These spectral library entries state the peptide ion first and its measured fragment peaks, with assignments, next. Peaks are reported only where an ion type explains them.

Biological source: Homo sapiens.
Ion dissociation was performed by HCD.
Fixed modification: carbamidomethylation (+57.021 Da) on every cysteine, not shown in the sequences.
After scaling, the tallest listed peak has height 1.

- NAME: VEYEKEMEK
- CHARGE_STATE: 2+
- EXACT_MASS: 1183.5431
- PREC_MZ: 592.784
129.103,0.26 <y1-H2O>
130.087,0.17 <y1-NH3>
136.076,0.15 <imm Y>
147.114,0.27 <y1>
201.125,0.69 <a2>
229.120,0.72 <b2>
258.145,0.09 <y2-H2O>
276.156,0.10 <y2>
392.183,0.10 <b3>
407.198,0.14 <y3>
478.726,0.57 <y7++>
518.229,0.11 <y4-H2O>
534.243,0.38 <y8-H2O++>
536.242,0.16 <y4>
543.248,0.31 <y8++>
664.339,0.26 <y5>
793.378,0.31 <y6>
956.446,1.00 <y7>
$$$$
Match probability: 0.99

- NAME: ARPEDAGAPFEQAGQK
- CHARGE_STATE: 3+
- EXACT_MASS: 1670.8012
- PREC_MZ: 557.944
129.103,0.07 <y1-H2O>
147.113,0.08 <y1>
211.120,0.08 <b2-NH3>
217.135,0.29 <int(PF-CO)>
228.147,0.07 <b2>
245.130,0.16 <int(PF)>
320.658,0.07 <b6++>
332.194,0.11 <y3>
349.168,0.10 <b7++>
374.172,0.08 <int(PFE)>
384.687,0.11 <b8++>
403.233,0.14 <y4>
444.220,0.06 <y8-NH3++>
452.732,0.93 <y8++>
502.233,0.08 <int(PFEQ)>
514.268,0.08 <y5-NH3>
531.293,0.10 <y5>
569.270,0.23 <b5>
573.268,0.05 <int(PFEQA)>
640.310,0.06 <b6>
642.323,0.07 <y6-H2O>
660.334,0.43 <y6>
669.333,0.07 <a7>
697.329,0.88 <b7>
740.371,0.66 <a8>
768.367,1.00 <b8>
807.402,0.44 <y7>
904.456,0.63 <y8>
$$$$
Match probability: 0.99

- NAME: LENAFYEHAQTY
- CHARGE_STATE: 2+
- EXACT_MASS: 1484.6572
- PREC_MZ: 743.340
120.081,0.18 <imm F>
136.076,0.18 <imm Y>
158.093,0.15 <int(NA-CO)>
182.081,0.38 <y1>
186.088,0.14 <int(NA)>
215.139,1.00 <a2>
243.134,0.80 <b2>
283.129,0.44 <y2>
333.155,0.13 <int(NAF)>
357.176,0.43 <b3>
400.219,0.13 <a4>
428.214,0.19 <b4>
601.273,0.13 <y5-H2O>
619.281,0.30 <y5>
730.315,0.17 <y6-H2O>
748.332,0.18 <y6>
911.386,0.32 <y7>
1041.446,0.13 <y8-NH3>
1058.458,0.39 <y8>
1075.495,0.17 <b9>
1129.501,0.13 <y9>
1203.536,0.15 <b10>
1243.545,0.20 <y10>
1244.543,0.22 <y10 isotope>
$$$$
Match probability: 0.90

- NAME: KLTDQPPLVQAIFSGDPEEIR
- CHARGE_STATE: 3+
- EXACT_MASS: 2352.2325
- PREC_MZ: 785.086
120.081,0.10 <imm F>
175.120,0.08 <y1>
200.103,0.04 <int(QA)>
211.145,0.04 <int(PL)>
228.135,0.09 <int(VQ)>
235.107,0.02 <int(FS)>
288.203,0.12 <y2>
308.198,0.02 <int(PPL)>
342.191,0.05 <b6++>
345.139,0.03 <int(TDQ)>
356.145,0.02 <int(PEE)>
390.716,0.06 <b7++>
407.267,0.07 <int(PPLV)>
447.257,0.04 <b8++>
496.793,0.09 <b9++>
535.325,0.11 <int(PPLVQ)>
560.820,0.09 <b10++>
569.292,0.05 <b5-NH3>
586.321,0.14 <b5>
596.341,0.22 <b11++>
606.361,0.07 <int(PPLVQA)>
643.342,1.00 <y5>
683.374,0.05 <b6>
758.370,0.08 <y6>
815.389,0.26 <y7>
893.510,0.35 <b8>
902.422,0.41 <y8>
992.580,0.24 <b9>
1031.479,0.05 <y9-H2O>
1049.493,0.64 <y9>
1162.578,0.14 <y10>
1191.675,0.17 <b11>
1233.620,0.07 <y11>
1304.751,0.04 <b12>
$$$$
Match probability: 0.99

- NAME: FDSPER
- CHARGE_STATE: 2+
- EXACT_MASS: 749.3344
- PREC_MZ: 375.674
120.081,0.79 <imm F>
175.119,0.08 <y1>
203.067,0.01 <int(DS)>
235.108,0.31 <a2>
235.622,0.09 <y4-H2O++>
244.627,0.06 <y4++>
245.093,0.02 <b2-H2O>
263.103,0.45 <b2>
293.136,0.01 <y5-H2O++>
304.161,0.03 <y2>
350.135,0.05 <b3>
366.669,0.11 <precursor-H2O++>
384.188,0.02 <y3-NH3>
401.215,0.31 <y3>
470.237,0.06 <y4-H2O>
471.225,0.03 <y4-NH3>
488.247,1.00 <y4>
585.264,0.15 <y5-H2O>
603.274,0.53 <y5>
$$$$
Match probability: 0.99